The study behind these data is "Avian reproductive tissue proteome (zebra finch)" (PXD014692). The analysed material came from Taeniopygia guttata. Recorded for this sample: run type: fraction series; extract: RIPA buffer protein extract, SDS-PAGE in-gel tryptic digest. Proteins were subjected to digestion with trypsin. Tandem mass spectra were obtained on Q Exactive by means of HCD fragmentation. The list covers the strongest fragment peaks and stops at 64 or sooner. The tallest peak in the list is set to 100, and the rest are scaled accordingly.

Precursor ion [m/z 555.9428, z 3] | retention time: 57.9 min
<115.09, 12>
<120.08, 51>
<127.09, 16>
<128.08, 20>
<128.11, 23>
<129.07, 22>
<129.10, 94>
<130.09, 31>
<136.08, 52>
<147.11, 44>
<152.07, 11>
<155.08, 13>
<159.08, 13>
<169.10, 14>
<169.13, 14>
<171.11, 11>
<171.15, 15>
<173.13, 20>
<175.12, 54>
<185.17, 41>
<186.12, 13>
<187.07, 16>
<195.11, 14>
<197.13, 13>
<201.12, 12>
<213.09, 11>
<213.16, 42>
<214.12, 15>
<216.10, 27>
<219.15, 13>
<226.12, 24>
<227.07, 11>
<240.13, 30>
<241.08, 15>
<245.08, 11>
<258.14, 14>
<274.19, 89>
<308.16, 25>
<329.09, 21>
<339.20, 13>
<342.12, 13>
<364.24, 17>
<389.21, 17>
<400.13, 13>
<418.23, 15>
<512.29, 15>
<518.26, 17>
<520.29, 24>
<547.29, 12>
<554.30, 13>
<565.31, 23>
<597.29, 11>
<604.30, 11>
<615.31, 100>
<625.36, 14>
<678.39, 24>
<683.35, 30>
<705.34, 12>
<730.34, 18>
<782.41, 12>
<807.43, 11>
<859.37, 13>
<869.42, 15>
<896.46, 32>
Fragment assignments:
ion	m/z
y(1)	175.12
y(2)	274.19
y(3)	389.21
y(3)++	195.11
y(4)	518.26
y(5)	615.31
y(5)++	308.16
y(6)	730.34
y(7)	859.37
b(3)	364.24
b(5)	565.31
b(6)	678.39
b(7)	807.43
b(5)-H2O	547.29
Proposed peptides:
1. LIHSNLEEDPEDVR: 99%
Formula: C70H112N20O27; Calculated mass: 1664.8006 Da; Error: +3.6 ppm; Matched intensity: 29%; Bonds covered: 10 of 13; Organism: Taeniopygia guttata